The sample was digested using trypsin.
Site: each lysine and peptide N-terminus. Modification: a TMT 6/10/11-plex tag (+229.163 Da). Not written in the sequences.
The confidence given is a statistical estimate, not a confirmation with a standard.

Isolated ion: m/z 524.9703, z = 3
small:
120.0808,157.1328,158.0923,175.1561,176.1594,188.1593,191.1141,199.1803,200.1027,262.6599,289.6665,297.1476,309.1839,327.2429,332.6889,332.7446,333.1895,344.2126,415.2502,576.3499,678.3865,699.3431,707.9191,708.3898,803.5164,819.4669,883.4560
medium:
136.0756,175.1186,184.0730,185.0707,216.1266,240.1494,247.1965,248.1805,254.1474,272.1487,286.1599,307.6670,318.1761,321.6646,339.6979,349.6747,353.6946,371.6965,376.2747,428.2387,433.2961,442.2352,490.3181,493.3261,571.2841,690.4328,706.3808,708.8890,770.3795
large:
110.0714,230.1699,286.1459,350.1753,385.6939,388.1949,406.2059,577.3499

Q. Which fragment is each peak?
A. 376.27 is y1 | 433.30 is y2 | 490.32 is y3 | 577.35 is y4 | 690.43 is y5 | 803.52 is y6 | 571.28 is b3 | 286.15 is b3++ | 321.66 is b4++ | 699.34 is b5 | 350.18 is b5++ | 770.38 is b6 | 385.69 is b6++ | 883.46 is b7 | 442.24 is b7++ | 706.38 is b6-CH4SO | 819.47 is b7-CH4SO | 200.10 is AGA internal | 110.07 is immonium H | 230.17 is intact tag

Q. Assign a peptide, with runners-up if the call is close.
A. M[Oxidation]GHAGALISGGK
Certainty: very strong

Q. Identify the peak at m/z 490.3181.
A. m/z 490.3181, ion y3, the last 3 residues (GGK), charge 1+.

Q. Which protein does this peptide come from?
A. Succinate--CoA ligase [ADP-forming] subunit alpha, mitochondrial (PF3D7_1108500, Q8IIR8), residues 280 to 291.

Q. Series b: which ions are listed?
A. b3, b4, b5, b6 and b7.

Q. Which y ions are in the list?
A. y1, y2, y3, y4, y5 and y6.